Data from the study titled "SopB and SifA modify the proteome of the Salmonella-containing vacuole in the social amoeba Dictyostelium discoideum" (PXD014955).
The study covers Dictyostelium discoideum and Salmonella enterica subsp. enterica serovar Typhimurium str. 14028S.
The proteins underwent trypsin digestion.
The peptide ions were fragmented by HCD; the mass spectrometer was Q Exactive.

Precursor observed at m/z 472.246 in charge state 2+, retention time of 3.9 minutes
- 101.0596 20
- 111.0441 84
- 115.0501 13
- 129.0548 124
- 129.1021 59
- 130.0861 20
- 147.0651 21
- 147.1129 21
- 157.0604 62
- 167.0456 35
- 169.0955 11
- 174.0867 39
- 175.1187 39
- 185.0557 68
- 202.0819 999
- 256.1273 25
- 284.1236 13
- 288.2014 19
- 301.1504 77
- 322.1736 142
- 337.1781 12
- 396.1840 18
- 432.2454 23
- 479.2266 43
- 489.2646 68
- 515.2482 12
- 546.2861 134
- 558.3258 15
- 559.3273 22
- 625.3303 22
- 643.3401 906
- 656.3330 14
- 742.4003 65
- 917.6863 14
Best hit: SNVPGGPSTK [very high]
Modifications: none; Chemical formula: C39H66N12O15; Monoisotopic mass: 942.4771 Da; Bond coverage: 6 of 9; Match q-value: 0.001; Order not fixed by the main ion series: S1-N2, P7-T9
Fragment annotation: b2 at 202.0819, y7 at 643.3401, y7++ at 322.1736, y6 at 546.2861, b3 at 301.1504, y5 at 489.2646, b2-NH3 at 185.0557, y8 at 742.4003, y1-H2O at 129.1021, a2 at 174.0867, y4 at 432.2454, y7-H2O at 625.3303, y1 at 147.1129, y1-NH3 at 130.0861, PGGPS internal at 396.1840, GG internal at 115.0501, b3-NH3 at 284.1236